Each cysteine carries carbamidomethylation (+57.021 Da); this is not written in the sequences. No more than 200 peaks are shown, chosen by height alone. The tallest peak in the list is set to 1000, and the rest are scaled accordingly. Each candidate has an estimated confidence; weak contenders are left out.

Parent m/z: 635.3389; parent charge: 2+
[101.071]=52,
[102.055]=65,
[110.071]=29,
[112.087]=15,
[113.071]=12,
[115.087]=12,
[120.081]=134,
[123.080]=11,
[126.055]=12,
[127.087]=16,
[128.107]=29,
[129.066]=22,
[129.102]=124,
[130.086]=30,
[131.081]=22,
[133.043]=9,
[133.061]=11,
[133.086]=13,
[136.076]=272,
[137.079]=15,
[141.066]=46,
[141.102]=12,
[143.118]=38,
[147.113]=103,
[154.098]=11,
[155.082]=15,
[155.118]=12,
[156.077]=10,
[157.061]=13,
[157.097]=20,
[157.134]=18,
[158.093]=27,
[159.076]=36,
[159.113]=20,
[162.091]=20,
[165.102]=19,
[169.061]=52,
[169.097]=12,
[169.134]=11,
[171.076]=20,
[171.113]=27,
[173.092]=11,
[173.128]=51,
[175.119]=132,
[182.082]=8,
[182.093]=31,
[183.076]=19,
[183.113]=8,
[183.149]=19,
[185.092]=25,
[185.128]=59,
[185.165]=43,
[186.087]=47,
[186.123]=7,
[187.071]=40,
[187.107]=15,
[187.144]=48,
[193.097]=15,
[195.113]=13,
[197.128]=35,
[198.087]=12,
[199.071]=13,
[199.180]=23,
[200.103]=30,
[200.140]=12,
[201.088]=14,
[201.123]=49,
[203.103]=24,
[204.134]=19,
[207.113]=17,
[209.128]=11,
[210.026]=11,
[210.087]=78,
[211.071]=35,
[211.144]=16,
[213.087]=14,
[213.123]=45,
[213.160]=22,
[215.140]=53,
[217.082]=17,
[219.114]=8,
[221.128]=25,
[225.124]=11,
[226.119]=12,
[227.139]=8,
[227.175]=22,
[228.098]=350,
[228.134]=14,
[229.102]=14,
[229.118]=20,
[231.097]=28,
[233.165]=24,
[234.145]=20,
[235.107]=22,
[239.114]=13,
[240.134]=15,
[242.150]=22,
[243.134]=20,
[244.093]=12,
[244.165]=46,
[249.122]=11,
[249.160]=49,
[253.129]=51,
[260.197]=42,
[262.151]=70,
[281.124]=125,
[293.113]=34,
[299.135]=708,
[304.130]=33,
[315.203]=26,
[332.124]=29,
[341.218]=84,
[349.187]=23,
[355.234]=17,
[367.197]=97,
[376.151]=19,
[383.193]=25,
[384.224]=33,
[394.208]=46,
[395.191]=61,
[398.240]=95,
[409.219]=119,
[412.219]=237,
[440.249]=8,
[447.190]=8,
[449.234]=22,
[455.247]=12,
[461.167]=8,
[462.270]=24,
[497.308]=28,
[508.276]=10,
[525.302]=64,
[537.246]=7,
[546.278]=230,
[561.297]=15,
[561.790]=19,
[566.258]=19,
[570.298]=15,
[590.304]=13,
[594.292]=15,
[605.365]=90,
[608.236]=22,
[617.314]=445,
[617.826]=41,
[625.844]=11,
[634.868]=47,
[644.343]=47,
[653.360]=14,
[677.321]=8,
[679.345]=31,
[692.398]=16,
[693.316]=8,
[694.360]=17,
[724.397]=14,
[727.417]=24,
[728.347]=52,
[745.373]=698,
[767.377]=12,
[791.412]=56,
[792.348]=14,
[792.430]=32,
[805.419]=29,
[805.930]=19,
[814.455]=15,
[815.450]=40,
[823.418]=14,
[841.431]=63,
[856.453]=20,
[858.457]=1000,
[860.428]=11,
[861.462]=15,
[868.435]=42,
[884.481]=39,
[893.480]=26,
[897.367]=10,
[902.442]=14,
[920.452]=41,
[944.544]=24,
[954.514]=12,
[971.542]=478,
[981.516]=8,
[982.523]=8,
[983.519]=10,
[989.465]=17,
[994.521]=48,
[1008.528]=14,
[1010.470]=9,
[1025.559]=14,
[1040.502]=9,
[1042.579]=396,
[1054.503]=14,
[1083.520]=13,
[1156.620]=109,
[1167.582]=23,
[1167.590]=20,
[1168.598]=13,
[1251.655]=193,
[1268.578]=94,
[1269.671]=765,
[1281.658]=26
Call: [Acetyl]-ANALLQAHFSR
Certainty: 45%
Explained peaks: 858.457: y7+, 1269.671: parent+, 299.135: b3+, 745.373: y6+, 971.542: y8+, 617.314: y5+, 1042.579: y9+, 228.098: b2+, 412.219: b4+, 546.278: y4+, 120.081: immonium F, 175.119: y1+, 281.124: b3-H2O+, 409.219: y3+, 1156.620: y10+, 210.087: b2-H2O+, 262.151: y2+, 525.302: b5+, 841.431: y7-NH3+, 395.191: b4-NH3+, 185.128: internal AL, 101.071: immonium Q, 728.347: y6-NH3+, 186.087: internal NA, 394.208: b4-H2O+, 211.071: b2-NH3+, 384.224: a4+, 200.103: a2+, 110.071: immonium H, 497.308: a5+, 158.093: y1-NH3+, 199.180: internal LL-CO, 242.150: internal LQ, 235.107: internal FS, 227.175: internal LL, 157.134: internal AL-CO, 355.234: internal LLQ, 207.113: internal FS-CO, 112.087: immonium R-NH3, 570.298: y10-NH3++, 861.462: b8+, 653.360: b6+, 1025.559: y9-NH3+, 229.102: b2+ isotope, 724.397: b7+, 1008.528: b9+, 954.514: y8-NH3+, 508.276: b5-NH3+

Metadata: The biological material was derived from Nicotiana benthamiana. Experimental condition: material: leaf nuclear fractions and isolated Cajal bodies; extract: fluorescence-activated sorted nuclei and particles, crosslink reversed; method: label-free, Orbitrap Exploris 480, top20 HCD; pooled peak list. Enzyme used for proteolysis: trypsin. Fragments with a clear isotope pattern were recalculated as singly charged ions.